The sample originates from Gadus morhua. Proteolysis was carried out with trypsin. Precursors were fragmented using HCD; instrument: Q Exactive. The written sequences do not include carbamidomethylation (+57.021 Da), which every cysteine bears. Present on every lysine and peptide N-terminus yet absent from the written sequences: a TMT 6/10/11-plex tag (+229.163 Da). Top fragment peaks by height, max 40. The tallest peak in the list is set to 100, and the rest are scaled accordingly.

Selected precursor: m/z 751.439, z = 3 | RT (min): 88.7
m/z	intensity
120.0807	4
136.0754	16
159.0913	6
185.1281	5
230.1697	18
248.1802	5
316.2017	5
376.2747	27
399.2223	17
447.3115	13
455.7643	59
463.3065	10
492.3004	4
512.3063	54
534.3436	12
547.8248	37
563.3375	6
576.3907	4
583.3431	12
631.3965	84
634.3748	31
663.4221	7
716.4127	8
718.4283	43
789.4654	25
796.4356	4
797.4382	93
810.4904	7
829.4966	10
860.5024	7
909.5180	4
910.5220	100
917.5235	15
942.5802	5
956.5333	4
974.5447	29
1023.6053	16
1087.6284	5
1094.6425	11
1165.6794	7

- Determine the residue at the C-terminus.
  K, that is, lysine.

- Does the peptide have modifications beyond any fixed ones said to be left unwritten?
  None.

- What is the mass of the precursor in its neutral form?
  2251.295 Da. Working: subtract the proton mass 1.00728 from the m/z, then multiply by 3.

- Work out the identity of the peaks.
  376.2747 [y1] | 447.3115 [y2] | 534.3436 [y3] | 631.3965 [y4] | 316.2017 [y4^2] | 718.4283 [y5] | 789.4654 [y6] | 860.5024 [y7] | 917.5235 [y8] | 974.5447 [y9] | 1087.6284 [y10] | 492.3004 [b2] | 563.3375 [b3] | 634.3748 [b4] | 797.4382 [b5] | 910.5220 [b6] | 1023.6053 [b7] | 1094.6425 [b8] | 1165.6794 [b9] | 956.5333 [y9-H2O] | 185.1281 [int LA] | 136.0754 [imm(Y)] | 230.1697 [tag ion]

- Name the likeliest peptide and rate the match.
  * YVAAYLLAALGGAASPSAK (confidence 0.99)

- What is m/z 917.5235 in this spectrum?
  Ion y8 is the peak at m/z 917.5235: the last 8 residues (GAASPSAK), charge 1+.